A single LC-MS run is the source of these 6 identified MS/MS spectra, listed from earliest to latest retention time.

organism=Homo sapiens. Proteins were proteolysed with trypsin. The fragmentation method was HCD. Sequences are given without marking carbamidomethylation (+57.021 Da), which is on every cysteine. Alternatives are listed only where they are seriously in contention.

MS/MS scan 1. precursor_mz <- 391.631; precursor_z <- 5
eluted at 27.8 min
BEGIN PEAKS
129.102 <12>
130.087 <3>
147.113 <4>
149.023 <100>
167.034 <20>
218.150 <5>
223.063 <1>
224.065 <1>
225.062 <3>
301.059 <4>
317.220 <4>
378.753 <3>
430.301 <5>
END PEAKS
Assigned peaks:
147.11 y1 +K
218.15 y2 +A
317.22 y3 +V
430.30 y4 +L
378.75 y7++ +PTK
129.10 y1-H2O
130.09 y1-NH3
Possible identities: {"NSNKFKHKDVPTKLVAK": "very likely, 90%"}
Formula: C88H148N26O24

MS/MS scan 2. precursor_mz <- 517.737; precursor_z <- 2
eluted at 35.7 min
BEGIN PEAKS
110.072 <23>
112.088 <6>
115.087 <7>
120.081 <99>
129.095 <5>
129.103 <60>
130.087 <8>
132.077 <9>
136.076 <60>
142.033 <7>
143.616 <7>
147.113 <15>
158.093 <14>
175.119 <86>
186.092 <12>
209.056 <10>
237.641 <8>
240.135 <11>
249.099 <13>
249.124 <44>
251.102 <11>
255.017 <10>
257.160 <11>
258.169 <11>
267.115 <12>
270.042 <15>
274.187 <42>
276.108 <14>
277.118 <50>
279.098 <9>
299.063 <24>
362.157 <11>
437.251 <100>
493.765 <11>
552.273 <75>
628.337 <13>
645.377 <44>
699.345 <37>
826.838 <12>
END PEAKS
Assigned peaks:
175.12 y1 +R
274.19 y2 +V
437.25 y3 +Y
552.27 y4 +D
699.35 y5 +F
158.09 y1-NH3
257.16 y2-NH3
251.10 int. DY-CO
279.10 int. DY
112.09 R-NH3 immonium
120.08 F immonium
136.08 Y immonium
Possible identities: {"[+43.0058]-EYFDYVR": "very likely, 90%"}
Formula: C48H63N11O15

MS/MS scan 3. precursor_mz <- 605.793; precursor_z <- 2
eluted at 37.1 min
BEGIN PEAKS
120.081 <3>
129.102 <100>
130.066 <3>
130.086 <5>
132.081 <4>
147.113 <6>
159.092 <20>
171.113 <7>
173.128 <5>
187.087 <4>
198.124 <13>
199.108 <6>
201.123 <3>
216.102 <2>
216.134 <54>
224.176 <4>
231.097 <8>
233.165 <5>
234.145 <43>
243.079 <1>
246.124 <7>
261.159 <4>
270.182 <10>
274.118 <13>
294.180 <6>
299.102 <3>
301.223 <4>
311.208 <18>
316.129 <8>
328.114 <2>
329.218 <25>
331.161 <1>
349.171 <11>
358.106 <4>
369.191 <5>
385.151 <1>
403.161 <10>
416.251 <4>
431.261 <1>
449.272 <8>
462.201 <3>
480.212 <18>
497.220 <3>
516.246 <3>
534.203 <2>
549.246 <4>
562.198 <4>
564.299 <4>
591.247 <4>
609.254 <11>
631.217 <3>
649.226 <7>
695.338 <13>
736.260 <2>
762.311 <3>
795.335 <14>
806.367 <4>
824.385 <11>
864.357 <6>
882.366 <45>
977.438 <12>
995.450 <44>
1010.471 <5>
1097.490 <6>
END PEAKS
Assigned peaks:
147.11 y1 +K
234.15 y2 +S
449.27 y4 +SK
564.30 y5 +D
695.34 y6 +M
824.39 y7 +E
1010.47 y8 +W
1097.49 y9 +S
549.25 y9++
201.12 b2 +IS
516.25 b4 +WE
762.31 b6 +MD
977.44 b8 +SK
129.10 y1-H2O
130.09 y1-NH3
216.13 y2-H2O
431.26 y4-H2O
806.37 y7-H2O
497.22 y8-NH3++
369.19 b3-H2O
480.21 b8-H2O++
173.13 a2
331.16 int. DSK
385.15 int. SWE-H2O
403.16 int. SWE
462.20 int. MDSK
534.20 int. SWEM
562.20 int. WEMD
159.09 W immonium
Possible identities: {"ISWEMDSKSK": "near certain, 99%"}
Formula: C52H83N13O18S

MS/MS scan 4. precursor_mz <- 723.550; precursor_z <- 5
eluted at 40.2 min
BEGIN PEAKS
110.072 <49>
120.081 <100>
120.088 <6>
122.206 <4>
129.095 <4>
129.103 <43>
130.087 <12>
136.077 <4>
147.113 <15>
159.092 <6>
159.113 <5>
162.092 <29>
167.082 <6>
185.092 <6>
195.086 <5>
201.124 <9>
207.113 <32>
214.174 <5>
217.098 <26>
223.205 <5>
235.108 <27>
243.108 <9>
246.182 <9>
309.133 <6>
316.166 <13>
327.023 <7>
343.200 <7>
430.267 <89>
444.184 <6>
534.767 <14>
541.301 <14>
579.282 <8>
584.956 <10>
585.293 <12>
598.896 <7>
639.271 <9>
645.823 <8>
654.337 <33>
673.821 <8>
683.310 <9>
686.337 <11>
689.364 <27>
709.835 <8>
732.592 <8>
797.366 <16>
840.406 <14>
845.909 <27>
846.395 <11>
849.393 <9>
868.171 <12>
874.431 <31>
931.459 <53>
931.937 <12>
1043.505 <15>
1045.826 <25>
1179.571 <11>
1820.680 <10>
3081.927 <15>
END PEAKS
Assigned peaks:
147.11 y1 +K
246.18 y2 +V
430.27 y4 +PS
689.36 y6 +MQ
931.46 y9 +GNA
534.77 y10++ +H
584.96 y15+++
235.11 b2 +FS
1179.57 b9
654.34 b10++ +K
129.10 y1-H2O
130.09 y1-NH3
541.30 y5-NH3
217.10 b2-H2O
316.17 b3-H2O
645.82 b10-NH3++
207.11 a2
167.08 int. PS-H2O
185.09 int. PS
195.09 int. HG
243.11 int. NQ
309.13 int. HGN
110.07 H immonium
120.08 F immonium
136.08 Y immonium
585.29 y15+++ iso1
Possible identities: {"FSVFYRNQHKEYFDYVREHHGNAMQPSVK": "very likely, 90%"}
Formula: C164H233N47O45S

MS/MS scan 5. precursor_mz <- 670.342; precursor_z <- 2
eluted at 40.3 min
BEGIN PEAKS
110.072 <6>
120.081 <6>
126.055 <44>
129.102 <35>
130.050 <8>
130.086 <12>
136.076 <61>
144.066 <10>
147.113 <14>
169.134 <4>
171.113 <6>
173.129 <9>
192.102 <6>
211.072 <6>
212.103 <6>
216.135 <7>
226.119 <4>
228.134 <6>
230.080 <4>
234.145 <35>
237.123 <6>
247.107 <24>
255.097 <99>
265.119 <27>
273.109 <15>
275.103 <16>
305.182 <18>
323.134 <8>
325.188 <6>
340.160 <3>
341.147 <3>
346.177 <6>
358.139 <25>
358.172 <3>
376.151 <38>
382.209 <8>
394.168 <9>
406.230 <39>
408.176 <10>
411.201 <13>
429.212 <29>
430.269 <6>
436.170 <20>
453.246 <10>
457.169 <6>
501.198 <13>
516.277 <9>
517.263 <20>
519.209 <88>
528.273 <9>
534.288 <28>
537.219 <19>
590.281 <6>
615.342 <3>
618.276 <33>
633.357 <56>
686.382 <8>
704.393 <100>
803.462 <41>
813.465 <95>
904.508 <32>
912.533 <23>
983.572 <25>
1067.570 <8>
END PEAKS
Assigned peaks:
147.11 y1 +K
234.15 y2 +S
305.18 y3 +A
406.23 y4 +T
534.29 y5 +Q
633.36 y6 +V
704.39 y7 +A
803.46 y8 +V
904.51 y9 +T
1067.57 y10 +Y
144.07 b1 +[+42.0106]-T
273.11 b2 +E
436.17 b3 +Y
537.22 b4 +T
129.10 y1-H2O
130.09 y1-NH3
216.14 y2-H2O
516.28 y5-H2O
517.26 y5-NH3
615.34 y6-H2O
686.38 y7-H2O
255.10 b2-H2O
519.21 b4-H2O
618.28 b5-H2O
408.18 a3
171.11 int. VA
228.13 int. VQ
237.12 int. YT-CO
247.11 int. YT-H2O
265.12 int. YT
136.08 Y immonium
Possible identities: {"[+42.0106]-TEYTVAVQTASK": "near certain, 99%"}
Formula: C58H94N14O22

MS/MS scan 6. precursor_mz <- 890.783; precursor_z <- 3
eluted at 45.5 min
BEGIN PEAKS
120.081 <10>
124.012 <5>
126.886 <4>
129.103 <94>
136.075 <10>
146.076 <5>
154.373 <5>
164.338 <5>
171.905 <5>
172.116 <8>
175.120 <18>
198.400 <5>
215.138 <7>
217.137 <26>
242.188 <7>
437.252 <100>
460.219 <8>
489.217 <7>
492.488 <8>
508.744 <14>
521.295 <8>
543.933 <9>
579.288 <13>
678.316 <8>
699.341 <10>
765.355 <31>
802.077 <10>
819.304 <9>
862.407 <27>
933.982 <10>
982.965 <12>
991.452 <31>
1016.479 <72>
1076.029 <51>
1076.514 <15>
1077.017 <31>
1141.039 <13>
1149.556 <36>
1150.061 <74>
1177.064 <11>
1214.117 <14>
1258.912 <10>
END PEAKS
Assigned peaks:
175.12 y1 +R
437.25 y3 +YV
699.34 y5 +FD
862.41 y6 +Y
991.45 y7 +E
982.97 y14++
1076.03 y16++ +SV
1149.56 y17++ +F
1141.04 y17-NH3++
217.14 a2
242.19 int. LK
120.08 F immonium
136.08 Y immonium
1150.06 y17++ iso1
Possible identities: {"MLKFSVFYRNQHKEYFDYVR": "very likely, 90%"}
Formula: C126H180N32O31S